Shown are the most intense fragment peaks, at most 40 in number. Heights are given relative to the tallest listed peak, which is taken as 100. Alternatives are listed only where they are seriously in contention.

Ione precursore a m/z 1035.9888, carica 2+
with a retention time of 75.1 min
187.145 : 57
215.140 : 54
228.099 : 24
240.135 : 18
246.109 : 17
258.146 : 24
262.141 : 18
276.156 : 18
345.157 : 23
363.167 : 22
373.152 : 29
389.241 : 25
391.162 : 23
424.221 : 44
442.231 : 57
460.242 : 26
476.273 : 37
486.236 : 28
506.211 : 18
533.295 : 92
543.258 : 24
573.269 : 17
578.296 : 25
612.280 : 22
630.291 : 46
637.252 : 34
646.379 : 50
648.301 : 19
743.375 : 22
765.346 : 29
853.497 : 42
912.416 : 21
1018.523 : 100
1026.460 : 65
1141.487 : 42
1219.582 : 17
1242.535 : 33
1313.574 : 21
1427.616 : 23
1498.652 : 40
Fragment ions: 262.141 = y2 +DK; 506.211 = y4 +DE; 637.252 = y5 +M; 765.346 = y6 +K; 912.416 = y7 +F; 1026.460 = y8 +N; 1141.487 = y9 +N(deam); 1242.535 = y10 +T; 1313.574 = y11 +A; 1427.616 = y12 +N; 1498.652 = y13 +A; 215.140 = b2 +TL; 460.242 = b5 +SSA; 442.231 = b5-H2O; 187.145 = a2; 228.099 = int SSA-H2O; 246.109 = int SSA
Candidate peptides:
1) TLSSAIANATN(deam)NFKMDEDK | 0.95
Modified residues: deamidation on N11
Elemental formula: C86H139N23O34S
Theoretical neutral mass: 2069.9576 Da
Precursor mass error: +2.7 ppm
Backbone bonds with an ion: 13 of 18
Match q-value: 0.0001
Protein's organism: Fusobacterium nucleatum
Precursor neutral mass: 2069.963 Da
Stretches of unproven order: T1-L2, S3-A5, D16-E17, D18-K19

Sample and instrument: The sample originates from Fusobacterium nucleatum subsp. nucleatum ATCC 23726. The sample: strain: ATCC 23726; material: cells; genome: NZ_CP028109.1. The enzyme used for digestion was trypsin. Fragmentation by HCD; spectra measured on Orbitrap Fusion.